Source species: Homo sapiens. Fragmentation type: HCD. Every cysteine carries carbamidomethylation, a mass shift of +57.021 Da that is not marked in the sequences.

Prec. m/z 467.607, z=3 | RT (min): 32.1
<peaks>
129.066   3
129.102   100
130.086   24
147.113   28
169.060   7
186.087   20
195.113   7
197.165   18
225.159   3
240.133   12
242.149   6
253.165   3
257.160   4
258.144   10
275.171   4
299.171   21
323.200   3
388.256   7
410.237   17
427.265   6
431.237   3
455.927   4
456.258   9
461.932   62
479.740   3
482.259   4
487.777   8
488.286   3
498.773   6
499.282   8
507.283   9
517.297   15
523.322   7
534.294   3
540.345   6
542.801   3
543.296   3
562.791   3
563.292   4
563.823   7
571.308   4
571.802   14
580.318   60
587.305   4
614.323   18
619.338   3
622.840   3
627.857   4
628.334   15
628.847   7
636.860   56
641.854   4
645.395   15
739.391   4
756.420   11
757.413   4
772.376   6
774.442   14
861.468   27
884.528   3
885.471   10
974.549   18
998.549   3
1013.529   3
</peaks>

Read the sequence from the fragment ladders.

The precursor at m/z 467.607, charge 3+, has a neutral mass of 1399.799 Da.

The y-ion series, read from the C-terminus, with a start of 19.018 (water plus a proton):
y1 147.113: +128.095 = K
y2 275.171: +128.058 = Q
y3 388.256: +113.085 = L/I
y4 517.297: +129.041 = E
y5 645.395: +128.098 = K
y6 774.442: +129.047 = E
y7 861.468: +87.026 = S
y8 974.549: +113.081 = L/I
Between the last y ion and the whole peptide (MH+): 426.26 = a stretch of undetermined residues

Reading from the N-terminal end, the b series starts at a proton (1.007):
b 427.265: +426.258 = a stretch of undetermined residues
b 540.345: +113.080 = L/I
b 756.420: +216.075 = tentatively D + T, or E + S, order unknown
b 884.528: +128.108 = K

That gives [gap 426.258]LSEKELQK; these steps do not settle the rest. Any L could be I.

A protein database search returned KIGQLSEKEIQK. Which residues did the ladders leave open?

426.258 = KIGQ (calculated 426.259)
Total: 1399.803 Da calculated, 1399.799 Da from the precursor.

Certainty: secure, 99%
Marked peaks: [(129.102, "y1-H2O"), (130.086, "y1-NH3"), (147.113, "y1"), (186.087, "int(GQ)"), (225.159, "b2-NH3"), (242.149, "int(QL)"), (257.160, "y2-H2O"), (258.144, "y2-NH3"), (275.171, "y2"), (299.171, "int(IGQ)"), (323.200, "y5^2"), (388.256, "y3"), (410.237, "b4-NH3"), (427.265, "b4"), (431.237, "y7^2"), (461.932, "precursor-NH3^3"), (487.777, "y8^2"), (498.773, "b9-NH3^2"), (499.282, "y4-H2O"), (507.283, "b9^2"), (517.297, "y4"), (523.322, "b5-NH3"), (540.345, "b5"), (542.801, "y9-H2O^2"), (543.296, "y9-NH3^2"), (563.823, "b10^2"), (571.308, "y10-H2O^2"), (571.802, "y10-NH3^2"), (580.318, "y10^2"), (619.338, "b11-NH3^2"), (627.857, "b11^2"), (636.860, "y11^2"), (645.395, "y5"), (739.391, "b7-NH3"), (756.420, "b7"), (757.413, "y6-NH3"), (774.442, "y6"), (861.468, "y7"), (884.528, "b8"), (974.549, "y8")]